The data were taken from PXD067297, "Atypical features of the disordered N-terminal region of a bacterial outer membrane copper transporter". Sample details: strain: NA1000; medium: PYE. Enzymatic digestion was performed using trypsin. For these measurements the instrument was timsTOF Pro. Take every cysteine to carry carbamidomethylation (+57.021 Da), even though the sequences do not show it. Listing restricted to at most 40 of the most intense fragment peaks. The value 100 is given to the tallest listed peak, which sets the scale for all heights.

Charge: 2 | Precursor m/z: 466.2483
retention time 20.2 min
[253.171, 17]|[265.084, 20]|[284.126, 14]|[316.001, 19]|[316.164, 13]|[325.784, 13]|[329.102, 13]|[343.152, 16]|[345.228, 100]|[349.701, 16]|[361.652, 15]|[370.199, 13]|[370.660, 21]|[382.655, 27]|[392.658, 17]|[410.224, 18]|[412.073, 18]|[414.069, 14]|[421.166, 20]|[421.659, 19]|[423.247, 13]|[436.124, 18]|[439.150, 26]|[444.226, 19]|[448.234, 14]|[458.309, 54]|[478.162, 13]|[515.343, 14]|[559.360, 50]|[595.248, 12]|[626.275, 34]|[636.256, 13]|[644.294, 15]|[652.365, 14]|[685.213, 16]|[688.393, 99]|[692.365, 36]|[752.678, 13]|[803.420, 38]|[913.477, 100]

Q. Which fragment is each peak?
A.
- 345.228: y(3)
- 458.309: y(4)
- 559.360: y(5)
- 626.275: b(6)-H2O
- 644.294: b(6)
- 688.393: y(6)
- 803.420: y(7)

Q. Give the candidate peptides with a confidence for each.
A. QDETLGLR, 99%

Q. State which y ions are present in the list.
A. y3, y4, y5, y6 and y7.

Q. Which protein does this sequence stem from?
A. Endonuclease/exonuclease/phosphatase family protein (CCNA_01656, A0A0H3C8H1), residues 257 to 264.

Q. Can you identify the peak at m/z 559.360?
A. The peak at m/z 559.360 comes from y(5), that is, the last 5 residues (TLGLR), charge 1+.